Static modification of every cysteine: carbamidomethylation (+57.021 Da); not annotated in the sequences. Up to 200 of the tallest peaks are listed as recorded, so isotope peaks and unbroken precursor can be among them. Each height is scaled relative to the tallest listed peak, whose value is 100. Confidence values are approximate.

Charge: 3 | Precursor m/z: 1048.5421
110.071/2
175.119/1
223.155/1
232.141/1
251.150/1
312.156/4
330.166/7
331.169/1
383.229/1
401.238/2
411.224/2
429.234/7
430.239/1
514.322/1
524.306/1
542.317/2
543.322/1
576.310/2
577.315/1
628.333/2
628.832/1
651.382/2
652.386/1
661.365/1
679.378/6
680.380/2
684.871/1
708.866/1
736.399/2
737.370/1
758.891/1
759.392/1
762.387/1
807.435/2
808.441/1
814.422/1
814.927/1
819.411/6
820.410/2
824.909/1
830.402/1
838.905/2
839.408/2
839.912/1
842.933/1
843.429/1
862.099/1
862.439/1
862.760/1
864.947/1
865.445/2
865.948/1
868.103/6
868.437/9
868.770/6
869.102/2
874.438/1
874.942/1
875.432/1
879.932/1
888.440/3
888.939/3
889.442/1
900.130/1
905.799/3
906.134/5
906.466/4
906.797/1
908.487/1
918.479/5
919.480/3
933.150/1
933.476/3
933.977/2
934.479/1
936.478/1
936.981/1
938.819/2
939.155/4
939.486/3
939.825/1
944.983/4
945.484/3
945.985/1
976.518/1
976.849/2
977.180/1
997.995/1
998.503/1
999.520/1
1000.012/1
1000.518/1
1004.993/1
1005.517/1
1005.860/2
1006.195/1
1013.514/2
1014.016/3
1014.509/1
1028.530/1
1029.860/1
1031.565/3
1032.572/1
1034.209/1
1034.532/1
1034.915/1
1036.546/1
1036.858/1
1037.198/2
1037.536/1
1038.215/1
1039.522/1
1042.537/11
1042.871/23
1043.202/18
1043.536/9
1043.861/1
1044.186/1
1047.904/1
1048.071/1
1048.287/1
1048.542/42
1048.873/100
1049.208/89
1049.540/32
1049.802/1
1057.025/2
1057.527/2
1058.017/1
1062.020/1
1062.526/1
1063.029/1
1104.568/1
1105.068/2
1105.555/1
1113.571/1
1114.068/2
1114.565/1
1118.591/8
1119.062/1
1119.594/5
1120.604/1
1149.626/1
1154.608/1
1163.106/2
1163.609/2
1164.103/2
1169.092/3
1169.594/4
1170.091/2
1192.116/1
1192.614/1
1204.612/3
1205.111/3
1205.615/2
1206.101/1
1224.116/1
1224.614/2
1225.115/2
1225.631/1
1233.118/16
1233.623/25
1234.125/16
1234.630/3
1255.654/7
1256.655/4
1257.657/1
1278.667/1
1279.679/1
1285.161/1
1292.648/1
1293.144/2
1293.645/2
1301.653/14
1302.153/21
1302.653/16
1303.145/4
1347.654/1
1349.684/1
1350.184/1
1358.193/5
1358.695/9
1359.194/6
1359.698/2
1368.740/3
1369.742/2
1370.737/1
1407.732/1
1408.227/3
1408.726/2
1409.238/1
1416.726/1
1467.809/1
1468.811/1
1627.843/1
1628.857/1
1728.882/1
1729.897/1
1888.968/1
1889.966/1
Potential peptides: {"ESIVLHGATLQEHTCVLHSIVGWGSTVGR": "confident, 99%"}
Mods: only the fixed ones
Calculated mass: 3142.5982 Da
Precursor error: +2.0 ppm
Explained intensity: 90%
Protein's organism: Homo sapiens
Residues whose order the peaks leave open: E1-S2, G24-V27
Marked peaks: 110.071 -> imm H; 175.119 -> y1; 223.155 -> int(LH-CO); 232.141 -> y2; 251.150 -> int(LH); 312.156 -> b3-H2O; 330.166 -> b3; 331.169 -> b3 isotope; 401.238 -> a4; 411.224 -> b4-H2O; 429.234 -> b4; 430.239 -> b4 isotope; 514.322 -> a5; 524.306 -> b5-H2O; 542.317 -> b5; 543.322 -> b5 isotope; 576.310 -> y6; 577.315 -> y6 isotope; 628.333 -> y12++; 628.832 -> y12++ isotope; 651.382 -> a6; 652.386 -> a6 isotope; 661.365 -> b6-H2O; 679.378 -> b6; 680.380 -> b6 isotope; 684.871 -> y13++; 736.399 -> b7; 758.891 -> b14++; 759.392 -> b14++ isotope; 762.387 -> y7; 807.435 -> b8; 808.441 -> b8 isotope; 814.422 -> y15++; 814.927 -> y15++ isotope; 819.411 -> y8; 820.410 -> y8 isotope; 830.402 -> b15-NH3++; 838.905 -> b15++; 839.408 -> b15++ isotope; 839.912 -> b15++ 2nd isotope; 864.947 -> y16++; 865.445 -> y16++ isotope; 865.948 -> y16++ 2nd isotope; 879.932 -> b16-NH3++; 888.440 -> b16++; 888.939 -> b16++ isotope; 889.442 -> b16++ 2nd isotope; 908.487 -> b9; 918.479 -> y9; 919.480 -> y9 isotope; 933.476 -> y17++; 933.977 -> y17++ isotope; 934.479 -> y17++ 2nd isotope; 936.478 -> b17-NH3++; 936.981 -> b17-NH3++ isotope; 938.819 -> y26+++; 939.155 -> y26+++ isotope; 939.486 -> y26+++ 2nd isotope; 939.825 -> y26+++ 3rd isotope; 944.983 -> b17++; 945.484 -> b17++ isotope; 945.985 -> b17++ 2nd isotope; 976.518 -> y27+++; 976.849 -> y27+++ isotope; 977.180 -> y27+++ 2nd isotope; 997.995 -> y18++; 998.503 -> y18++ isotope; 1004.993 -> b18-NH3++; 1013.514 -> b18++; 1014.016 -> b18++ isotope; 1031.565 -> y10; 1032.572 -> y10 isotope; 1042.537 -> precursor-H2O+++; 1042.871 -> precursor-NH3+++; 1043.202 -> precursor-NH3+++ isotope; 1043.536 -> precursor-NH3+++ 2nd isotope; 1043.861 -> precursor-NH3+++ 3rd isotope; 1048.542 -> precursor+++; 1048.873 -> precursor+++ isotope; 1049.208 -> precursor+++ 2nd isotope; 1049.540 -> precursor+++ 3rd isotope; 1057.025 -> b19++; 1057.527 -> b19++ isotope; 1062.020 -> y19++; 1062.526 -> y19++ isotope; 1063.029 -> y19++ 2nd isotope; 1104.568 -> b20-H2O++; 1105.068 -> b20-H2O++ isotope; 1113.571 -> b20++; 1114.068 -> b20++ isotope; 1114.565 -> b20++ 2nd isotope; 1118.591 -> y11; 1119.594 -> y11 isotope; 1120.604 -> y11 2nd isotope; 1149.626 -> b11; 1163.106 -> b21++; 1163.609 -> b21++ isotope; 1164.103 -> b21++ 2nd isotope; 1169.092 -> y21++; 1169.594 -> y21++ isotope; 1170.091 -> y21++ 2nd isotope; 1204.612 -> y22++; 1205.111 -> y22++ isotope; 1205.615 -> y22++ 2nd isotope; 1224.116 -> y23-H2O++; 1224.614 -> y23-NH3++; 1225.115 -> y23-NH3++ isotope; 1233.118 -> y23++; 1233.623 -> y23++ isotope; 1234.125 -> y23++ 2nd isotope; 1234.630 -> y23++ 3rd isotope; 1255.654 -> y12; 1256.655 -> y12 isotope; 1257.657 -> y12 2nd isotope; 1278.667 -> b12; 1279.679 -> b12 isotope; 1292.648 -> y24-H2O++; 1293.144 -> y24-H2O++ isotope; 1293.645 -> y24-H2O++ 2nd isotope; 1301.653 -> y24++; 1302.153 -> y24++ isotope; 1302.653 -> y24++ 2nd isotope; 1303.145 -> y24++ 3rd isotope; 1349.684 -> y25-NH3++; 1350.184 -> y25-NH3++ isotope; 1358.193 -> y25++; 1358.695 -> y25++ isotope; 1359.194 -> y25++ 2nd isotope; 1359.698 -> y25++ 3rd isotope; 1368.740 -> y13; 1369.742 -> y13 isotope; 1370.737 -> y13 2nd isotope; 1407.732 -> y26++; 1408.227 -> y26++ isotope; 1408.726 -> y26++ 2nd isotope; 1409.238 -> y26++ 3rd isotope; 1467.809 -> y14; 1468.811 -> y14 isotope; 1627.843 -> y15; 1628.857 -> y15 isotope; 1728.882 -> y16; 1729.897 -> y16 isotope; 1888.968 -> b17; 1889.966 -> b17 isotope

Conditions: The sample analysed here came from Homo sapiens. Digestion protease: trypsin. Fragmented using HCD.